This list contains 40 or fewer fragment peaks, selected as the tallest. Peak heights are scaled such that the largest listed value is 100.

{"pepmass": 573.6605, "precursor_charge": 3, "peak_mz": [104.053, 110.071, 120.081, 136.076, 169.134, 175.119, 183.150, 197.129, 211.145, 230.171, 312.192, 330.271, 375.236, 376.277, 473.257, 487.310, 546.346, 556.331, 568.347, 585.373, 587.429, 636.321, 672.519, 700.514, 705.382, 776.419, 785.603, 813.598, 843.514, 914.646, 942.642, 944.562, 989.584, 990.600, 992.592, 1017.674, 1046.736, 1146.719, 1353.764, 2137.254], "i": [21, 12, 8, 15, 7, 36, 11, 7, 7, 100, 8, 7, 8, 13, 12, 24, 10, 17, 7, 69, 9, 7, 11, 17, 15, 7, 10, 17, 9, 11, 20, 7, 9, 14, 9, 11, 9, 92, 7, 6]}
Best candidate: K(+229.16)ESMATGSIPITVR, good, 85%
Mods: a TMT 6/10/11-plex tag on K1; Molecular formula: C71[13C]4H132N19[15N]O23S; Monoisotopic mass: 1717.9599 Da; Matched intensity: 47%; Bonds covered: 6 of 13; Precursor neutral mass: 1717.960 Da
Marked peaks: 175.119 [y1]; 375.236 [y3]; 585.373 [y5]; 487.310 [b2]; 705.382 [b4]; 776.419 [b5]; 568.347 [y5-NH3]; 556.331 [b3-H2O]; 330.271 [a1]; 546.346 [a3]; 312.192 [int. PIT]; 104.053 [immonium M]; 230.171 [whole tag]

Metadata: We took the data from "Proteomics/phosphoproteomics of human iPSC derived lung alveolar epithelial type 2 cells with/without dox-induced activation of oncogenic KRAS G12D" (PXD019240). Species of origin: Homo sapiens. Experimental condition: strain: iPSC line with NKX2-1 GFP and SFTPC tdTomato reporters; material: iPSC-derived alveolar epithelial type 2 cells; genotype: doxycycline-inducible KRAS G12D in AAVS1; extract: whole proteome; tmt mix: doxycycline vs vehicle. Enzyme used for proteolysis: trypsin. The mass spectrometer used for acquisition was Q Exactive HF-X. Fragments with a clear isotope pattern were recalculated as singly charged ions.